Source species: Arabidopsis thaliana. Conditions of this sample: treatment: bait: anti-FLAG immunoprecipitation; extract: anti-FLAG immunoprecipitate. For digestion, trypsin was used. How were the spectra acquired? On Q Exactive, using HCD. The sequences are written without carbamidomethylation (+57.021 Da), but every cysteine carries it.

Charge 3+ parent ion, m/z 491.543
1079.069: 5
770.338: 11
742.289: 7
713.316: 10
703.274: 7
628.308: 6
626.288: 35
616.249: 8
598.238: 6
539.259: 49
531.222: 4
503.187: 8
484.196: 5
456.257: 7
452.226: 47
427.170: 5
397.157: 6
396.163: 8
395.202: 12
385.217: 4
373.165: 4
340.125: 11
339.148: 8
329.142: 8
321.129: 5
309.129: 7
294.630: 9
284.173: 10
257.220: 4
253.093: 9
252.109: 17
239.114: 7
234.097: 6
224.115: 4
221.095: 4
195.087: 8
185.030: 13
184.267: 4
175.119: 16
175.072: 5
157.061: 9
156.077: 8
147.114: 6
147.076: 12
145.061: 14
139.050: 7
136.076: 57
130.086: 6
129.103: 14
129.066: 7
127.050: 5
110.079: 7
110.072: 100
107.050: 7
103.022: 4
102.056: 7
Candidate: GGHGSYGSGSSSGGYR (high, 99%)
Elemental formula: C59H85N21O24
Theoretical neutral mass: 1471.6076 Da
Intensity explained: 68%
Bonds covered: 11 of 15
Protein match: Keratin, type II cytoskeletal 1 (KRT1, P04264)
Neutral mass: 1471.607 Da
Peptide ends: one end was not made by the enzyme
Annotated peaks:
imm. H	110.072
int(GS-H2O)	127.050
imm. Y	136.076
int(GS)	145.061
int(SS-CO)	147.076
int(SS-H2O)	157.061
int(SS)	175.072
y1	175.119
int(GH)	195.087
a3	224.115
b3-H2O	234.097
b3	252.109
b4	309.129
y3	395.202
b5	396.163
y4	452.226
y5	539.259
b7-H2O	598.238
b7	616.249
y6	626.288
b8	703.274
y7	713.316
b9-H2O	742.289
y8	770.338